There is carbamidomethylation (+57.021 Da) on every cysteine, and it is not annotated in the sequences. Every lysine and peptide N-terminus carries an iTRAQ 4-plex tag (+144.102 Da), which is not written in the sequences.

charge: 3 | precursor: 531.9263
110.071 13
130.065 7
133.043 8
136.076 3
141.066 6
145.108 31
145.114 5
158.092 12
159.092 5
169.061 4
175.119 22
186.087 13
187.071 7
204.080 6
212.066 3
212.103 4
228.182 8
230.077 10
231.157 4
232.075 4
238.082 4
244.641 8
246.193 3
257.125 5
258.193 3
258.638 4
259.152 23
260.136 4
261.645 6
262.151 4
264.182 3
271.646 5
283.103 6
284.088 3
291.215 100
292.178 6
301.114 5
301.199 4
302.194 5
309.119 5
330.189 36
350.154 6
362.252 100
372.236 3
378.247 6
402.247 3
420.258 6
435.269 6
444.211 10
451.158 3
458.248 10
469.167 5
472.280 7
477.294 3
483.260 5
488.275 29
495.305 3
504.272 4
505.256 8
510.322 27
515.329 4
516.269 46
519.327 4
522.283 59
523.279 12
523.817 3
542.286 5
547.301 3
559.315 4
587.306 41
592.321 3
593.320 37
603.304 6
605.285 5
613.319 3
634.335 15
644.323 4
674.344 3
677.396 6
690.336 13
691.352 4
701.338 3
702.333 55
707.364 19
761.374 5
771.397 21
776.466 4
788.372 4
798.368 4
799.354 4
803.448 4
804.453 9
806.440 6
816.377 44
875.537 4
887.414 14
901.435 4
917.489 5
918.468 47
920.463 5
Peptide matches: {"NAWADNANACAK": "99%"}
Mods: only the fixed ones
Elemental formula: C61[13C]6H104N20[15N]2O21S
Calculated mass: 1592.7609 Da
Precursor error: -2.4 ppm
Intensity explained: 64%
Cleavages seen: 11 of 11
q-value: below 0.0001
Protein match: Phosphatidylinositol-3-phosphatase SAC1 (Sacm1l, Q9EP69)
Location: 436-447
Precursor neutral mass: 1592.757 Da
Residues the ladder does not order: none
Peak labels:
  133.04 immonium C(cam)
  145.11 cleaved tag
  158.09 internal-NA-CO
  159.09 immonium W
  186.09 internal-NA
  187.07 internal-AD
  204.08 internal-AC-CO
  230.08 internal-DN
  231.16 a1
  232.08 internal-AC
  257.13 internal-ANA
  259.15 b1
  261.65 y3 2+
  291.22 y1
  301.11 internal-ADN
  302.19 a2
  330.19 b2
  362.25 y2
  488.28 a3
  504.27 y3-H2O
  505.26 y3-NH3
  516.27 b3
  522.28 y3
  559.32 a4
  587.31 b4
  593.32 y4
  690.34 y5-NH3
  702.33 b5
  707.36 y5
  761.37 y6-NH3
  798.37 b6-H2O
  799.35 b6-NH3
  816.38 b6
  887.41 b7

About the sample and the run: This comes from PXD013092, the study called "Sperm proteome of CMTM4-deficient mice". Source species: Mus musculus. Recorded for this sample: material: sperm; itraq mix: Cmtm4 knockout and wild type. Protein cleavage by trypsin. Instrument used: Q Exactive.